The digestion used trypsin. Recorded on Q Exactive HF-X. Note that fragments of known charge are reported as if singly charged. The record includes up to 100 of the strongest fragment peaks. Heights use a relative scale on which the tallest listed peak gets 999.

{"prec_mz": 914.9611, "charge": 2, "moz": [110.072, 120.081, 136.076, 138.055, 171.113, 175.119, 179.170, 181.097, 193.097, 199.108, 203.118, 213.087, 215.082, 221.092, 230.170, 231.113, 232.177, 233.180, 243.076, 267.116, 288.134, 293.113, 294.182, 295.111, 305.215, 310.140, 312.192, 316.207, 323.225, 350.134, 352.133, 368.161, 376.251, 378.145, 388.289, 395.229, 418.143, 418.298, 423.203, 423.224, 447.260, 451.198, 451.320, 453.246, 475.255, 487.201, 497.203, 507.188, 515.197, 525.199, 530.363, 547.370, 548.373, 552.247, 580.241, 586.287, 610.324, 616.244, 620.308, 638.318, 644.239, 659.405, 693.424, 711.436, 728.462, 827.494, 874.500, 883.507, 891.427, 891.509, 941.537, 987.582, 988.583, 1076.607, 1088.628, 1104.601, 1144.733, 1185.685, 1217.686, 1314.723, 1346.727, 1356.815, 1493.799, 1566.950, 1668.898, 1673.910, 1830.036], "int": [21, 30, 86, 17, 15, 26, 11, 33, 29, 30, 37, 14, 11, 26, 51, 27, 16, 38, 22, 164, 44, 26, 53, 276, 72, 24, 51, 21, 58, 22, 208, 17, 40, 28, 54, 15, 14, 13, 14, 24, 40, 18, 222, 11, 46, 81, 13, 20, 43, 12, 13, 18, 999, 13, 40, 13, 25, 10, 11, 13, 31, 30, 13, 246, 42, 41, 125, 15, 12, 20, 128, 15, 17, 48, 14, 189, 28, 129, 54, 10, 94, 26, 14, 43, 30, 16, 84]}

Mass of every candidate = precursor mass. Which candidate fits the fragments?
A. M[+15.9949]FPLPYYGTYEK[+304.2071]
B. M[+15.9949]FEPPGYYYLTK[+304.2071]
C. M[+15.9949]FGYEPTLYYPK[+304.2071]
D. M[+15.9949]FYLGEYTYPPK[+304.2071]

(C)
b and y ions with a match: 2 for A, 2 for B, 12 for C and 3 for D.

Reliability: high
Assignments: y1 (451.32), y2 (548.37), y3 (711.44), y4 (874.50), y5 (987.58), y6 (1088.63), y7 (1185.69), y8 (1314.72), b2 (295.11), b3 (352.13), b4 (515.20), b5 (644.24), y2-H2O (530.36), y3-H2O (693.42), b2-CH4SO (231.11), b3-CH4SO (288.13), b4-CH4SO (451.20), b5-CH4SO (580.24), b8-CH4SO (891.43), a2 (267.12), a4 (487.20), a5 (616.24), int. PT-CO (171.11), int. PT-H2O (181.10), int. GY-CO (193.10), int. PT (199.11), int. GY (221.09), int. YE (293.11), int. PTL-H2O (294.18), int. PTL (312.19), int. GYE (350.13), int. FGY (368.16), int. PTLY (475.26), int. FGYE (497.20), int. PTLYY (638.32), Imm-F (120.08), Imm-Y (136.08), intact tag (305.22), y5 isotope (988.58)